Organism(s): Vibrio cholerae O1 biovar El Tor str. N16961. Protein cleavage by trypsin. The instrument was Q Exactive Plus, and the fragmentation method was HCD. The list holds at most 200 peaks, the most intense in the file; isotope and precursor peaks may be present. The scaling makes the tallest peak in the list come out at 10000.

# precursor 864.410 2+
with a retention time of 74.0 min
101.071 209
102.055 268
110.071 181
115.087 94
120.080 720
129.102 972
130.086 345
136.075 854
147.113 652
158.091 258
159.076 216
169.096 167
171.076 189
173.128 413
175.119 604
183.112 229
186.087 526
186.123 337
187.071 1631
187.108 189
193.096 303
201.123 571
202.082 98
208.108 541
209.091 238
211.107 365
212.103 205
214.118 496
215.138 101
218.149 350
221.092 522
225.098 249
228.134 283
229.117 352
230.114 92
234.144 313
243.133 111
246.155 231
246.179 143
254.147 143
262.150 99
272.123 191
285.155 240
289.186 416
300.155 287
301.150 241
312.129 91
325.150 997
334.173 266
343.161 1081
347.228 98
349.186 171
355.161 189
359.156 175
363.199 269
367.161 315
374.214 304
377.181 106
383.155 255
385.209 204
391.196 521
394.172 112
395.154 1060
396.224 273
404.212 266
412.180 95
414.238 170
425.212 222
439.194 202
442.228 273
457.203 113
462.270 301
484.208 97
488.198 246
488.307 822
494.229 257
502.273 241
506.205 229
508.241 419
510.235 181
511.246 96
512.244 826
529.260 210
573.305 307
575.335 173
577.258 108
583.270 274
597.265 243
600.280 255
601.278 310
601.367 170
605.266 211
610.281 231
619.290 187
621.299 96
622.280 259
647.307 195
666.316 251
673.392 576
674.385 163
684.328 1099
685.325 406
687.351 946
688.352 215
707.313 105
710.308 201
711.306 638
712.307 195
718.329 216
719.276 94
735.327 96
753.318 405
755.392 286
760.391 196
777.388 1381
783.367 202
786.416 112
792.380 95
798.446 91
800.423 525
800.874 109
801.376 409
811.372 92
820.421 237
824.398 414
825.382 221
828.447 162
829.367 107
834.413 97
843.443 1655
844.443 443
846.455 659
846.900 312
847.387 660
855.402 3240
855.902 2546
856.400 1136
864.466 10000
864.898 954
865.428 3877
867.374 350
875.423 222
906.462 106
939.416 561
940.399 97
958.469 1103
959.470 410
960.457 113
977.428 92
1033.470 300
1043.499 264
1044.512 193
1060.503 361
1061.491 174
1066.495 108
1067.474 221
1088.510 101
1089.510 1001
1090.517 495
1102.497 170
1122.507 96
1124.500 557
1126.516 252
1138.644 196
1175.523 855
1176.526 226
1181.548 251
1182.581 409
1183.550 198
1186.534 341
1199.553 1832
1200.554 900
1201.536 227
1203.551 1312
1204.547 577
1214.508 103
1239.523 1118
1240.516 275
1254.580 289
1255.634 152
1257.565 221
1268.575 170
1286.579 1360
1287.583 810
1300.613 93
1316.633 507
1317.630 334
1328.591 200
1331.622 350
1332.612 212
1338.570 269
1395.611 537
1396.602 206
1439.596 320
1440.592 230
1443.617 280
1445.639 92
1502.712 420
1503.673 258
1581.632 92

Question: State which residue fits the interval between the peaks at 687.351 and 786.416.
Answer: The observed gap, 99.065, agrees with the residue mass of valine (V), 99.068.

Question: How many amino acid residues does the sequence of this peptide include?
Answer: It contains 16 residues.

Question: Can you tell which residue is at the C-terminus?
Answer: Arginine (R).

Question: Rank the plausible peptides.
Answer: QPGELNMDGVNAQQAR
Chance of being right: 0.99
Other candidates: nothing close

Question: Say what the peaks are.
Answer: 101.071 -> a1, 102.055 -> Imm-E, 158.091 -> y1-NH3, 175.119 -> y1, 208.108 -> b2-H2O, 209.091 -> b2-NH3, 246.155 -> y2, 272.123 -> int(DGV), 285.155 -> int(VNA), 300.155 -> int(GEL), 374.214 -> y3, 394.172 -> b4-H2O, 395.154 -> b4-NH3, 412.180 -> b4, 502.273 -> y4, 508.241 -> b5-NH3, 573.305 -> y5, 621.299 -> b6-H2O, 622.280 -> b6-NH3, 687.351 -> y6, 688.352 -> y6 isotope, 753.318 -> b7-NH3, 786.416 -> y7, 843.443 -> y8, 844.443 -> y8 isotope, 855.402 -> prec-H2O++, 855.902 -> prec-H2O++ isotope, 856.400 -> prec-H2O++ 2nd isotope, 867.374 -> b8-H2O, 958.469 -> y9, 959.470 -> y9 isotope, 1089.510 -> y10, 1090.517 -> y10 isotope, 1186.534 -> y11-NH3, 1203.551 -> y11, 1204.547 -> y11 isotope, 1316.633 -> y12, 1317.630 -> y12 isotope, 1502.712 -> y14

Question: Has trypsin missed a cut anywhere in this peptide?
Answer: Zero missed sites.

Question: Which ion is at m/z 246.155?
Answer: You are looking at y2 at m/z 246.155, which corresponds to the last 2 residues (AR), charge 1+.

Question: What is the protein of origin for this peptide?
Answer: DNA topoisomerase 1 (topA, Q9KRB2), residues 161 to 176.

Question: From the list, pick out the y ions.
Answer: y1, y2, y3, y4, y5, y6, y7, y8, y9, y10, y11, y12 and y14.